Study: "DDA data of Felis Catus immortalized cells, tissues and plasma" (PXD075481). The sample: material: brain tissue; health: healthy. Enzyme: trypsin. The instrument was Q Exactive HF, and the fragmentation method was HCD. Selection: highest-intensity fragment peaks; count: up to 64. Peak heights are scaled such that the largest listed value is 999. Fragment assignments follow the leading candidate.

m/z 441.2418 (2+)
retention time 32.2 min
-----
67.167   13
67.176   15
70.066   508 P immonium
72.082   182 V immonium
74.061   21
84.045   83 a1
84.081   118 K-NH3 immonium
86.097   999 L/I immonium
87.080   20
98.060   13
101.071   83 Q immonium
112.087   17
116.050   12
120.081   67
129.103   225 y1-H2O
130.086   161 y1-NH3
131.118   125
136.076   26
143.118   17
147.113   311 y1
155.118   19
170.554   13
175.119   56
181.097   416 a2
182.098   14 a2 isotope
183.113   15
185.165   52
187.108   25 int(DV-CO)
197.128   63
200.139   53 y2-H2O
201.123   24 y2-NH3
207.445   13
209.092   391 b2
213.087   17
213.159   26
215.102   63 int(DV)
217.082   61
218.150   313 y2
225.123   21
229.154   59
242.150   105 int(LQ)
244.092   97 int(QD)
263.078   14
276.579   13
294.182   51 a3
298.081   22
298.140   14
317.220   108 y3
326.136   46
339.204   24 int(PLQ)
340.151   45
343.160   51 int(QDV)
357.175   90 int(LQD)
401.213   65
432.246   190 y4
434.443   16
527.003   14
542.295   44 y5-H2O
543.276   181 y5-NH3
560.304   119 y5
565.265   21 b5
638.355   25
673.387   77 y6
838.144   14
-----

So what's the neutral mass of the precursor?
880.469 Da [(m/z − 1.00728) × 2].

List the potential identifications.
(-17.03)-QPLQDVAK
Posterior probability: 0.99

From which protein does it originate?
Regulator of G protein signaling 6 (RGS6, A0ABI7Y724), residues 375 to 382.